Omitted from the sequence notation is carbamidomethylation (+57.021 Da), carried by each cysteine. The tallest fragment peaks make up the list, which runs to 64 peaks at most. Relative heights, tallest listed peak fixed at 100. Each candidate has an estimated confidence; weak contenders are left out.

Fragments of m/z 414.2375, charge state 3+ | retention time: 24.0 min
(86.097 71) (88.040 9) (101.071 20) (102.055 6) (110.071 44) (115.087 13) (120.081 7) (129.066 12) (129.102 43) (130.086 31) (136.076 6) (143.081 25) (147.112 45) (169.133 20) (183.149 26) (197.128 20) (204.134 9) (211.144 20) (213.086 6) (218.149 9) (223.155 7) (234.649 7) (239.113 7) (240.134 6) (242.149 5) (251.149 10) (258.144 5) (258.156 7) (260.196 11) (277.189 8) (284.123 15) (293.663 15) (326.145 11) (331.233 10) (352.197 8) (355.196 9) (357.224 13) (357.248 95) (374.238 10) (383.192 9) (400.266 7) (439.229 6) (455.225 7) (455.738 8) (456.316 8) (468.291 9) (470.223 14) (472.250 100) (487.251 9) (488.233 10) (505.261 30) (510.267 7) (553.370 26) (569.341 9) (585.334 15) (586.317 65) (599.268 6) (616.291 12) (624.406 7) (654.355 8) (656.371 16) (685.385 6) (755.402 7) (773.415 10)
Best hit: RTVDLSTHLAK
Reliability: 0.99
Mods: none
Mass error: -2.3 ppm
Matched intensity: 45%
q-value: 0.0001
Protein match: Dolichyl-diphosphooligosaccharide--protein glycosyltransferase subunit 1 (RPN1, A0A671VF76)
Protein positions: 38-48
Precursor neutral mass: 1239.691 Da
Order not fixed by the main ion series: R1-T2
Fragment matches:
mz,ion
472.250,b4+
86.097,imm(L/I)
147.112,y1+
110.071,imm(H)
129.102,y1-H2O+
130.086,y1-NH3+
656.371,y6+
585.334,b5+
357.224,b3+
326.145,internal STH
331.233,y3+
773.415,b7+
569.341,y5+
88.040,imm(D)
468.291,y4+
218.149,y2+
455.738,b8++
654.355,b6-H2O+
352.197,internal THL
455.225,b4-NH3+
755.402,b7-H2O+
258.156,b2+
234.649,y4++
439.229,internal LSTH

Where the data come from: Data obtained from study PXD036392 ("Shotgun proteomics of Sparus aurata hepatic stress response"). The sample was sourced from Sparus aurata. Conditions of this sample: material: liver; trial: overcrowding; time: 54 days. Peptides were generated by digestion with trypsin. Data were collected on Q Exactive.